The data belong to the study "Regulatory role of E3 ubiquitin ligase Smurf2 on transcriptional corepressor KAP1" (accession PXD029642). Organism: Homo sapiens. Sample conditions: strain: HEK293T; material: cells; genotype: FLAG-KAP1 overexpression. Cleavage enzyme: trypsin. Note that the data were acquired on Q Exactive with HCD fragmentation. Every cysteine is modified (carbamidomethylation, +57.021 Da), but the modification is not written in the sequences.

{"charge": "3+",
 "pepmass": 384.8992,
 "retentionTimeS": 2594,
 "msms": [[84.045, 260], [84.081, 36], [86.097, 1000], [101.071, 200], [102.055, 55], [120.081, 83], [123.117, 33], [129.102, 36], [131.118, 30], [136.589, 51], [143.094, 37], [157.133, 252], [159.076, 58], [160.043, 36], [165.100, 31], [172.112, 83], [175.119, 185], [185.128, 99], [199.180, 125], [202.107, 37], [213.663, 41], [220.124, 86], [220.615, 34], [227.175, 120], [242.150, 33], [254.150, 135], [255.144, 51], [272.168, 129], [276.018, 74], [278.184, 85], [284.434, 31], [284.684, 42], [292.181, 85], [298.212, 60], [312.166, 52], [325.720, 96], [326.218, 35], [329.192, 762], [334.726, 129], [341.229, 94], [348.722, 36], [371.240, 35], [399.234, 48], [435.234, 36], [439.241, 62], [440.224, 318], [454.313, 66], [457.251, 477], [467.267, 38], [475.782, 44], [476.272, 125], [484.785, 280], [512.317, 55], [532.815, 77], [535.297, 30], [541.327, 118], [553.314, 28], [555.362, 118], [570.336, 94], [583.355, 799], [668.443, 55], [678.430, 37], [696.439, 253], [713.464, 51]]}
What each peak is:
y1 +R	175.119
y2 +P	272.168
y2(2+)	136.589
y3 +G	329.192
y3(2+)	165.100
y4 +Q	457.251
y5 +L	570.336
y8(2+) +RLE	484.785
y9(2+) +I	541.327
b2 +AI	185.128
b3 +R	341.229
b4 +L	454.313
b5 +E	583.355
b5(2+)	292.181
b6 +L	696.439
b6(2+)	348.722
y2-NH3	255.144
y3-NH3	312.166
y4-H2O	439.241
y4-NH3	440.224
y4-NH3(2+)	220.615
y5-NH3	553.314
y8-H2O(2+)	475.782
y8-NH3(2+)	476.272
y9-NH3(2+)	532.815
b6-H2O	678.430
a2	157.133
a5	555.362
a6	668.443
internal LQ	242.150
internal RLE	399.234
internal IRLE	512.317
immonium E-H2O	84.045
immonium L/I	86.097
immonium Q	101.071
immonium E	102.055
Possible sequences: {"AIRLELQGPR": 0.99}
Theoretical neutral mass: 1151.6775 Da | Intensity explained: 79% | Cleavages seen: 9 of 9 | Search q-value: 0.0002 | From protein: Nucleolin (NCL, P19338) | Location: 552-561 | Species: Homo sapiens | Neutral mass: 1151.676 Da | Residues whose order the peaks leave open: none